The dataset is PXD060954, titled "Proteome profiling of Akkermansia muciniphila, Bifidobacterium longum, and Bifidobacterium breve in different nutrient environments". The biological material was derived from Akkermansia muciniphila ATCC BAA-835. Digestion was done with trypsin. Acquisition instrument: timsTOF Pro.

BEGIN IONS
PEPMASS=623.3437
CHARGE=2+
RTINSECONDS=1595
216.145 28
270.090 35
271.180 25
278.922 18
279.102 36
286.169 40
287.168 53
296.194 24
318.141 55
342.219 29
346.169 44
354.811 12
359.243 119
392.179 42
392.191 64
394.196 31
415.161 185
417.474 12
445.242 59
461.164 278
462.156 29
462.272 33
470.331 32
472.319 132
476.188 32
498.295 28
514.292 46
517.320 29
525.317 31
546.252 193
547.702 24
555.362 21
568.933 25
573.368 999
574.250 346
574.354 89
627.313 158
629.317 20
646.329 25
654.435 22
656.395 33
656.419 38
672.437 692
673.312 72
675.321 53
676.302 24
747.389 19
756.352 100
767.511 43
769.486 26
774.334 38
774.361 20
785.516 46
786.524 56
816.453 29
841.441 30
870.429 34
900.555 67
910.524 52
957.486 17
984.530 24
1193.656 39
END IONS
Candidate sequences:
  (pyro)-QAYDLVTLALR (confidence 99%)
Modified residues: cyclisation to pyroglutamate on the N-terminus
Formula: C57H92N14O17
Matched intensity: 66%
Protein match: Homoserine dehydrogenase (Amuc_1964, B2UNR1)
Residues: 87-97
Protein's organism: Akkermansia muciniphila
Observed mass: 1244.673 Da
Assignments: 271.180 -> y2-NH3 | 318.141 -> a3 | 342.219 -> y3-NH3 | 359.243 -> y3 | 392.179 -> internal YDL | 461.164 -> b4 | 472.319 -> y4 | 546.252 -> a5 | 555.362 -> y5-H2O | 573.368 -> y5 | 574.250 -> b5 | 654.435 -> y6-H2O | 672.437 -> y6 | 673.312 -> b6 | 756.352 -> b7-H2O | 767.511 -> y7-H2O | 774.361 -> b7 | 785.516 -> y7 | 870.429 -> b8-NH3 | 900.555 -> y8